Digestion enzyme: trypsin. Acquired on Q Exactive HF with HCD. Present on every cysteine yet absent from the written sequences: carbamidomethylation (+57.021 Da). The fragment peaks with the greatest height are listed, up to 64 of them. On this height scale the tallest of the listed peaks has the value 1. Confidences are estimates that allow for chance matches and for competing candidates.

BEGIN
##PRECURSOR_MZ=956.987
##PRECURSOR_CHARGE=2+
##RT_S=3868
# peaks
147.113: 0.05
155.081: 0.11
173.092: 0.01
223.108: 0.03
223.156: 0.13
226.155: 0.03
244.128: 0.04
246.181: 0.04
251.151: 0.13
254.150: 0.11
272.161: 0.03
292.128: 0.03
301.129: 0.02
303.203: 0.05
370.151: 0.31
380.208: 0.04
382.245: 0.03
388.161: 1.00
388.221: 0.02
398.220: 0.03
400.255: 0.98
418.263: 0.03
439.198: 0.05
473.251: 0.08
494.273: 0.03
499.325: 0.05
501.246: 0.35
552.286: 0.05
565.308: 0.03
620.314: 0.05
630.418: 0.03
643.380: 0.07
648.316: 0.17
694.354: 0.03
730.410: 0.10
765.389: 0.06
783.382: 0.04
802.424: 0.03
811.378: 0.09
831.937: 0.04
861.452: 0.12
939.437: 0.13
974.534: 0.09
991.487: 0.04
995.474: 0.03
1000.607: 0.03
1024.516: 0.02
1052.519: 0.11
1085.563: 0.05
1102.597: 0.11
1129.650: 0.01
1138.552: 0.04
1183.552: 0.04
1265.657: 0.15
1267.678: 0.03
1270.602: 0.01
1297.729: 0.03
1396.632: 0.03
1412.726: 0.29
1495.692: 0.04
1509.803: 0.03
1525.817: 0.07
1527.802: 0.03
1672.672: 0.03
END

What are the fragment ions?
  147.11 y1 +K
  246.18 y2 +V
  303.20 y3 +G
  400.26 y4 +P
  499.33 y5 +V
  643.38 y7 +GS
  730.41 y8 +S
  861.45 y9 +M
  974.53 y10 +I
  1102.60 y11 +Q
  1265.66 y12 +Y
  1412.73 y13 +F
  1525.82 y14 +I
  831.94 y15^2+ +H
  388.16 b3 +SYH
  501.25 b4 +I
  648.32 b5 +F
  811.38 b6 +Y
  939.44 b7 +Q
  1052.52 b8 +I
  1183.55 b9 +M
  1270.60 b10 +S
  382.25 y4-18
  1085.56 y11-17
  370.15 b3-18
  1396.63 b12-18
  223.11 a2
  473.25 a4
  783.38 a6
  155.08 int. PG
  223.16 int. HI-28
  244.13 int. GSV
  251.15 int. HI
  254.15 int. VPG
  292.13 int. YQ
  301.13 int. YH
  398.22 int. HIF
  439.20 int. FYQ
  552.29 int. IFYQ

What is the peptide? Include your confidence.
SYHIFYQIMSGSVPGVK
How sure: 0.99

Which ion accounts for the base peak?
The peak at m/z 388.161 is assigned to b3, which represents the first 3 residues (SYH), charge 1+.

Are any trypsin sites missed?
Missed sites: 0.

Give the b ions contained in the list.
b3, b4, b5, b6, b7, b8, b9 and b10.